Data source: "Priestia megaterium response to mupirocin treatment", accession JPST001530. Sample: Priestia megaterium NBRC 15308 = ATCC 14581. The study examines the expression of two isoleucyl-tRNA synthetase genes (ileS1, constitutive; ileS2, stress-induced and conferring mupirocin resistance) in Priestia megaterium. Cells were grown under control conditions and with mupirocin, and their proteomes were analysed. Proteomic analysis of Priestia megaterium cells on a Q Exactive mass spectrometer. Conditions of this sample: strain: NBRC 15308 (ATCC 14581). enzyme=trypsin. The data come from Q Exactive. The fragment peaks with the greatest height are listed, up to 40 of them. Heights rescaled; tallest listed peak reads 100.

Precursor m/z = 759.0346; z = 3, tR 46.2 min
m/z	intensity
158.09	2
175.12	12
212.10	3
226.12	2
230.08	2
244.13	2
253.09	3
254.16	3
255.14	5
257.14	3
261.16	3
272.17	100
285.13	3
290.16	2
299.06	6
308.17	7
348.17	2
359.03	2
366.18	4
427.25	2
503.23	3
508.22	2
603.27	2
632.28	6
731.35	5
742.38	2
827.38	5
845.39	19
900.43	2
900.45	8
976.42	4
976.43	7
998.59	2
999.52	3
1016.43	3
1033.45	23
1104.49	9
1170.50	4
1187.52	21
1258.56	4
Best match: DHLHEVNMGATAVGTGLNADPR, probability 99%
Modified residues: none; Elemental formula: C94H151N31O33S; Source protein: Aspartate ammonia-lyase (aspA, A0A0B6AE45); Residues: 223-244; Protein's organism: Priestia megaterium; Precursor neutral mass: 2274.082 Da; Residues the ladder does not order: D1-H2, G14-T15, G16-D20
Matched peaks: y1-NH3 at 158.09 | y1 at 175.12 | internal ATA-H2O at 226.12 | internal ATA at 244.13 | b2 at 253.09 | y2-H2O at 254.16 | y2-NH3 at 255.14 | y2 at 272.17 | b3-H2O at 348.17 | b3 at 366.18 | b4 at 503.23 | b9-H2O 2+ at 508.22 | b11 2+ at 603.27 | b5 at 632.28 | b6 at 731.35 | y7 at 742.38 | b7-H2O at 827.38 | b7 at 845.39 | b18-H2O 2+ at 900.43 | y9 at 900.45 | b8 at 976.43 | y10 at 999.52 | b9-NH3 at 1016.43 | b9 at 1033.45 | b10 at 1104.49 | b11-H2O at 1187.52 | b12-H2O at 1258.56